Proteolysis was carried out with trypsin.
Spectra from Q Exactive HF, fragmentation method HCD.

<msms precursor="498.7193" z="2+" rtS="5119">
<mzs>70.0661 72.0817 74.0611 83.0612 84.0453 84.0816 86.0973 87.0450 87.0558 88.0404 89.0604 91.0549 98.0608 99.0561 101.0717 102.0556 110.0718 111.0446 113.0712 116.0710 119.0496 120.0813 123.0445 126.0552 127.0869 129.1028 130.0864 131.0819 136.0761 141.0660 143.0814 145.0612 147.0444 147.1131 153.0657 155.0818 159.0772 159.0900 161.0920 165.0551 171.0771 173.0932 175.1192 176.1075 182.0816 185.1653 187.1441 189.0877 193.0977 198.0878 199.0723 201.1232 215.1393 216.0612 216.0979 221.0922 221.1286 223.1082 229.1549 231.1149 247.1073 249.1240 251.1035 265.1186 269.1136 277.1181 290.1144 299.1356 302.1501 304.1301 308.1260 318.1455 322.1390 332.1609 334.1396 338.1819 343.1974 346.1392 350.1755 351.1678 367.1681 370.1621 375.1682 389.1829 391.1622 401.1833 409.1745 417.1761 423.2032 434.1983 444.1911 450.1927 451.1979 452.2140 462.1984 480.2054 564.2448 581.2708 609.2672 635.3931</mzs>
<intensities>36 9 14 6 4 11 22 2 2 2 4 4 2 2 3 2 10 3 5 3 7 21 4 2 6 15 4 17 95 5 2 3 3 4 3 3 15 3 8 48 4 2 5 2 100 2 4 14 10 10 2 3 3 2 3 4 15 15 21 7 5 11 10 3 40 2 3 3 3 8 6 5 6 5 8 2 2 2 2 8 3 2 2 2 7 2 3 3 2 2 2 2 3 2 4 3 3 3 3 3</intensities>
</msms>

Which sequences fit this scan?
ASGYTFTSY
Conf.: 0.99

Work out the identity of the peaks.
182.0816  y1 +Y
269.1136  y2 +S
370.1621  y3 +T
159.0772  b2 +AS
216.0979  b3 +G
480.2054  b5 +YT
251.1035  y2-H2O
141.0660  b2-H2O
198.0878  b3-H2O
462.1984  b5-H2O
609.2672  b6-H2O
131.0819  a2
452.2140  a5
290.1144  int. SGY-H2O
304.1301  int. GYT-H2O
308.1260  int. SGY
322.1390  int. GYT
409.1745  int. SGYT
74.0611  T immonium
120.0813  F immonium
136.0761  Y immonium

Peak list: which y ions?
y1, y2 and y3.

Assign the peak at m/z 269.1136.
The m/z 269.1136 peak is y2, meaning the last 2 residues (SY), charge 1+.

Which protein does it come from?
Immunoglobulin heavy variable 7-4-1 (IGHV7-4-1, A0A0J9YVY3), residues 43 to 51 (other genes whose proteins hold it: 4).

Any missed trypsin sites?
Count: 0.